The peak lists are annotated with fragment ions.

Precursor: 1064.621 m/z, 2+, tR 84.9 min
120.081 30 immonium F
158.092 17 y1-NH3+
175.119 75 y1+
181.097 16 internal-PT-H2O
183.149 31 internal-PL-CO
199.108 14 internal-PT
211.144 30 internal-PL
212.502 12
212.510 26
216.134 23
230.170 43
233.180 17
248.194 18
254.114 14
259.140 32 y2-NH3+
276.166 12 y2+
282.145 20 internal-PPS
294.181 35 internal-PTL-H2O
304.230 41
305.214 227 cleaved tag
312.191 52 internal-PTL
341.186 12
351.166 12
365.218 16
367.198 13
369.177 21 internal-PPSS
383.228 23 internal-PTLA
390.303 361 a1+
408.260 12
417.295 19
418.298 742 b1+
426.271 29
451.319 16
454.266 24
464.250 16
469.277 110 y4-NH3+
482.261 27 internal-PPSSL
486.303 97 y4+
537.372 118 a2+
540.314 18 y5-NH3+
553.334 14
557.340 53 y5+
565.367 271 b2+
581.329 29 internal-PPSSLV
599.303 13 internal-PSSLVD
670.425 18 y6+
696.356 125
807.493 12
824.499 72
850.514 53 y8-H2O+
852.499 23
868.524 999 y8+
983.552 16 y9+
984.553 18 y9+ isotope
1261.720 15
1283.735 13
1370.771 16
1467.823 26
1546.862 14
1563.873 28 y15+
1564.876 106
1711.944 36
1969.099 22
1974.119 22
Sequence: (+304.21)-LFPPSSLVDPTLAPLTR
Posterior probability: 0.99
Calculated monoisotopic mass: 2127.2264 Da
Bonds covered: 9 of 16
Measured neutral mass: 2127.227 Da
Order not shown by the fragments: P3-V8, P10-T11, P14-L15

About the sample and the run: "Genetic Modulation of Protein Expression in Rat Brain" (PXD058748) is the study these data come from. Sample from Rattus norvegicus. Recorded for this sample: material: whole brain. Digest: trypsin. The peptide ions were fragmented by HCD; the mass spectrometer was Orbitrap Fusion.